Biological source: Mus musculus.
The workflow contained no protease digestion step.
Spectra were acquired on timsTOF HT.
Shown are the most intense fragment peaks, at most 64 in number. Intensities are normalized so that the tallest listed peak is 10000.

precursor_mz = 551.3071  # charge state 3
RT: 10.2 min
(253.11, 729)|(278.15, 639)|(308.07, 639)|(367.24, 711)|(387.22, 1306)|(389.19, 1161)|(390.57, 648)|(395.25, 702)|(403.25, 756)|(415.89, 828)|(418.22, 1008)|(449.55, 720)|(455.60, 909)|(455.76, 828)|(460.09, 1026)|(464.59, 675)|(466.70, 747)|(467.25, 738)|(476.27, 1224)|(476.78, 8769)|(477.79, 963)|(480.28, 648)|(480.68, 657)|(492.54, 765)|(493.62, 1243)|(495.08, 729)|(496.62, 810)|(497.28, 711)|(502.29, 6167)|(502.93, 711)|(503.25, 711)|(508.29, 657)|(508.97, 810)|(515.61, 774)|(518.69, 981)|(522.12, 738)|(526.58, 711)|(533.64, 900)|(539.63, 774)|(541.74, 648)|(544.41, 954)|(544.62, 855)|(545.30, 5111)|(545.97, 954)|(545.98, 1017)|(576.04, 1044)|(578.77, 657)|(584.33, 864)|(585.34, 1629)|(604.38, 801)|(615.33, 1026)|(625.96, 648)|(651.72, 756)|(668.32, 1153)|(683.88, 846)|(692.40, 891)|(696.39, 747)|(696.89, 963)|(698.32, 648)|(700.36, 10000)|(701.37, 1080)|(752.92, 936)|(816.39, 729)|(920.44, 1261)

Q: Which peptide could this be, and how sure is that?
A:
  ERLSVDYGKKSKLE [very strong, 99%]

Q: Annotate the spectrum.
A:
m/z 395.25: y7²⁺
m/z 476.27: y4
m/z 476.78: y8²⁺
m/z 508.29: y13³⁺
m/z 545.30: precursor-H2O³⁺
m/z 585.34: b5
m/z 683.88: y12²⁺
m/z 696.39: b12²⁺
m/z 700.36: b6
m/z 752.92: b13²⁺
m/z 920.44: b8